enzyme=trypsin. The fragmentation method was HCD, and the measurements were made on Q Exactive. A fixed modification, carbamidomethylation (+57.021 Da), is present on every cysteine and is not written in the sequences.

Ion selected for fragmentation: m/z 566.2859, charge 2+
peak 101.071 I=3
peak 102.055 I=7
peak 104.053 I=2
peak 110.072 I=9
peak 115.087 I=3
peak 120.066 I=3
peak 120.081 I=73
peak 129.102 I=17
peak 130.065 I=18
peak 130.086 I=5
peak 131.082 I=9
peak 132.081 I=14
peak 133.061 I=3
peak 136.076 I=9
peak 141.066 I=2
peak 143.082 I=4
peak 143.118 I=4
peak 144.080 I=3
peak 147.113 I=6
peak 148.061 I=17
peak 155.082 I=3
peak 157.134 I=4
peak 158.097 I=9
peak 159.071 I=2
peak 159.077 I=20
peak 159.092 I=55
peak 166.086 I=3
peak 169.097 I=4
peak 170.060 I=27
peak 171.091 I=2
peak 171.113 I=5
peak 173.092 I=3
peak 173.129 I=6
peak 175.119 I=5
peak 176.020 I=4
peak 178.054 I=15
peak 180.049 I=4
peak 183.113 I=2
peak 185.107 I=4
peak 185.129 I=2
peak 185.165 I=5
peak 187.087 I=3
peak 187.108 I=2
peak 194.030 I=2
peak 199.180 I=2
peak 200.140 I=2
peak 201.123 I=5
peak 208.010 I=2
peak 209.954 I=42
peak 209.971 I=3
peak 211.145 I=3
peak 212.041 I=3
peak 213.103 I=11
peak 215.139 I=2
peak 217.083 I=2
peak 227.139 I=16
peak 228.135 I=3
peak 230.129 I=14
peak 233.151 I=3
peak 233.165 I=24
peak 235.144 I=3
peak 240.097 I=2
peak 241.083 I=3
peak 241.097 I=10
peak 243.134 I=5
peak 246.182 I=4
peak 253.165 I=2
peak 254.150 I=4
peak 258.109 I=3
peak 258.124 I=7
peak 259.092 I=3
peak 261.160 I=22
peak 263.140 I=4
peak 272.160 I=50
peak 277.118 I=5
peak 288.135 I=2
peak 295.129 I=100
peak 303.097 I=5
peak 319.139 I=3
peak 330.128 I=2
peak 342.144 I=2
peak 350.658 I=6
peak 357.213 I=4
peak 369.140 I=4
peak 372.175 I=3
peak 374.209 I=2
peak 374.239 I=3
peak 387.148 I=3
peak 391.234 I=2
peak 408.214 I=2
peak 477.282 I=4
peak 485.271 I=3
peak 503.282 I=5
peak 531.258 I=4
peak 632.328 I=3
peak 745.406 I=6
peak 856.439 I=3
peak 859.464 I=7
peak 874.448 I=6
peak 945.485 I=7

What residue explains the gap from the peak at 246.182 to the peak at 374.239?
Peak-to-peak difference 128.057; matches glutamine (Q), residue mass 128.059.

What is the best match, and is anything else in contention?
WAELEEQVK
Assignment confidence: 0.99

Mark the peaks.
147.11 -> y(1), 246.18 -> y(2), 374.24 -> y(3), 503.28 -> y(4), 632.33 -> y(5), 745.41 -> y(6), 874.45 -> y(7), 945.49 -> y(8), 258.12 -> b(2), 129.10 -> y(1)-H2O, 130.09 -> y(1)-NH3, 357.21 -> y(3)-NH3, 485.27 -> y(4)-H2O, 856.44 -> y(7)-H2O, 230.13 -> a(2), 101.07 -> Q immonium, 102.06 -> E immonium, 159.09 -> W immonium